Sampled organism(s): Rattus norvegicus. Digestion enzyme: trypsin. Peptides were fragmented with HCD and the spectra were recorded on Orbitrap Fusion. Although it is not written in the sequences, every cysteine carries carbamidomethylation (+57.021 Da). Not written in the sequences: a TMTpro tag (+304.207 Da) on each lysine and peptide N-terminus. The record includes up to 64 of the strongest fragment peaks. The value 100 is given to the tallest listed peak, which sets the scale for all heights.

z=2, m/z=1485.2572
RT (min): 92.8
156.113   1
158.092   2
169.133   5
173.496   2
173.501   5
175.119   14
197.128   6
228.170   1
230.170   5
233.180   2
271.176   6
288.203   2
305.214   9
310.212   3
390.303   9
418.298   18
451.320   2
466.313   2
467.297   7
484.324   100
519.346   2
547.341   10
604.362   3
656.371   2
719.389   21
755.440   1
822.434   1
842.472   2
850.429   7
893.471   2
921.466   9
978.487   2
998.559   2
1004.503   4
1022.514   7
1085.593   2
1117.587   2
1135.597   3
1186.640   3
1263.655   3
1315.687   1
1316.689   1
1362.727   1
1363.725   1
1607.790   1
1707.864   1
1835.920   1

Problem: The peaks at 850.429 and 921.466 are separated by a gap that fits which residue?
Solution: A residue mass of 71.037, that of alanine (A), matches the observed gap of 71.037.

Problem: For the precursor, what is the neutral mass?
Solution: 2968.500 Da, which is the difference m/z − 1.00728 multiplied by 2.

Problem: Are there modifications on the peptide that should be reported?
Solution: None.

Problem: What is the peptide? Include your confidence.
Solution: LEGDMATIQVYEETSGVSVGDPVLR, probability 99%

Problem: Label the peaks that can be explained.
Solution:
175.12,y1
288.20,y2
484.32,y4
656.37,y6
755.44,y7
842.47,y8
998.56,y10
1085.59,y11
1186.64,y12
1315.69,y13
1607.79,y15
418.30,b1
547.34,b2
604.36,b3
719.39,b4
850.43,b5
921.47,b6
1022.51,b7
1135.60,b8
1263.66,b9
1362.73,b10
158.09,y1-NH3
271.18,y2-NH3
466.31,y4-H2O
467.30,y4-NH3
1004.50,b7-H2O
1117.59,b8-H2O
390.30,a1
519.35,a2
822.43,a5
893.47,a6
169.13,int PV-CO
197.13,int PV
310.21,int PVL
305.21,whole tag
1316.69,y13 isotope
1363.73,b10 isotope